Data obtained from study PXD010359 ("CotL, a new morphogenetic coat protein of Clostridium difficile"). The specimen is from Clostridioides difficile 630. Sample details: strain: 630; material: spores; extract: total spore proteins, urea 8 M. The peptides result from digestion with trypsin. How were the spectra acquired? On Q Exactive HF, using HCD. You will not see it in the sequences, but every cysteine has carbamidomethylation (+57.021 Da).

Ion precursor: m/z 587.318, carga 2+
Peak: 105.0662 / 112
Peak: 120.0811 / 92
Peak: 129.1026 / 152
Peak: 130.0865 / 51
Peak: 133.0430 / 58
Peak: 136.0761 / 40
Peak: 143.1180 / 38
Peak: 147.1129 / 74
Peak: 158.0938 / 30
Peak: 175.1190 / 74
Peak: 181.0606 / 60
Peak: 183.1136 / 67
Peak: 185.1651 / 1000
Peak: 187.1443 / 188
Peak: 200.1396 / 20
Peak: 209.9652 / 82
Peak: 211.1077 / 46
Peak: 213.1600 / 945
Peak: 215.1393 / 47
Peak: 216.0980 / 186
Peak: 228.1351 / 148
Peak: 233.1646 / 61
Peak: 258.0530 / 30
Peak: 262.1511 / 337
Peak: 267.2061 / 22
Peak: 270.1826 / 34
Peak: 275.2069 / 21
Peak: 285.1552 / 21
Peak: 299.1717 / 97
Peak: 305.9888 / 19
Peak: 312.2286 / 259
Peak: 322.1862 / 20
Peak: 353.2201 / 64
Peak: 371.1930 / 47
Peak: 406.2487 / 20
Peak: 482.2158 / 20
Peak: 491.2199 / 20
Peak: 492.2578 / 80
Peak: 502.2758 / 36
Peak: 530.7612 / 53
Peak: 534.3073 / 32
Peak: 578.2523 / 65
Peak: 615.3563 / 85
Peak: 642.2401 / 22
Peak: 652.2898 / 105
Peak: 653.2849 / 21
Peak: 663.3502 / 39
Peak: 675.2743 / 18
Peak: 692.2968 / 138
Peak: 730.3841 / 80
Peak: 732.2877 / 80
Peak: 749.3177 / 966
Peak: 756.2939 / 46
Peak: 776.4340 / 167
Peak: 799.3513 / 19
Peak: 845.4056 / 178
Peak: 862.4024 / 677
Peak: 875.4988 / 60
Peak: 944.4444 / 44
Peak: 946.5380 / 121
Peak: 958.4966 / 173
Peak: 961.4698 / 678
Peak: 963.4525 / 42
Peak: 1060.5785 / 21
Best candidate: VIVLGNSNDSR
Reliability: 0.50
Lower-ranked matches: VLVLGNSNDSR (prob. 0.50)
The sequence fits with Ile and with Leu.
Observed mass: 1172.621 Da
What each peak is (first sequence): 158.0938 y1-NH3; 175.1190 y1; 185.1651 a2; 213.1600 b2; 262.1511 y2; 270.1826 internal-VLG; 285.1552 internal-LGN; 312.2286 b3; 491.2199 y4; 578.2523 y5; 675.2743 y6-NH3; 692.2968 y6; 732.2877 y7-NH3; 749.3177 y7; 862.4024 y8; 944.4444 y9-NH3; 961.4698 y9